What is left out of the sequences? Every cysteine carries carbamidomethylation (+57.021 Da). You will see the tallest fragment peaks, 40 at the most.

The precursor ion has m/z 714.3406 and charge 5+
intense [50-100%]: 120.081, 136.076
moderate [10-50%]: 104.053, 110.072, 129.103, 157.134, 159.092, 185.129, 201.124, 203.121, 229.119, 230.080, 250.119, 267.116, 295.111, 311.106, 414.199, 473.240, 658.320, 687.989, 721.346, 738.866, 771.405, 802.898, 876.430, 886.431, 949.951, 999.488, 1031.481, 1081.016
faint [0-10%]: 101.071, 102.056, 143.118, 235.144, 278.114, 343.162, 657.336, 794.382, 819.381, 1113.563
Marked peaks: 136.076 = imm. Y, 120.081 = imm. F, 157.134 = a2, 876.430 = y15^2, 1031.481 = y17^2, 738.866 = y13^2, 104.053 = imm. M, 185.129 = b2, 129.103 = y1-H2O, 658.320 = b6, 949.951 = y16^2, 687.989 = y17^3, 886.431 = b8, 201.124 = internal TV, 771.405 = b7, 473.240 = internal DPFI, 802.898 = y14^2, 230.080 = internal ND, 1081.016 = y18^2, 414.199 = b4, 311.106 = internal YM(+15.99), 267.116 = internal YM-CO, 999.488 = y17-CH4SO^2, 229.119 = internal ID, 295.111 = internal YM, 110.072 = imm. H, 250.119 = internal NY-CO, 794.382 = y14-NH3^2, 343.162 = internal IND, 657.336 = y12^2, 278.114 = internal NY, 1113.563 = b10, 101.071 = imm. Q
Interpretation: AINDPFIDLNYMVYM(+15.99)FQYDSTHGKFHGTVK
Probability correct: 90%
Alternatives: none found
Molecular formula: C164H235N39O47S2
Monoisotopic mass: 3566.6639 Da
Precursor error: +0.8 ppm
Bonds covered: 13 of 29
Protein match: Glyceraldehyde-3-phosphate dehydrogenase (GAPDH, P04406)
Protein's organism: Homo sapiens
Neutral mass: 3566.667 Da
Residues the ladder does not order: A1-I2, N3-D4, P5-F6, L9-N10, Y11-M12, D19-K30

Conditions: Organism: Homo sapiens. Sample conditions: extract: K-GG peptide immunoprecipitation. The spectra were recorded with HCD fragmentation.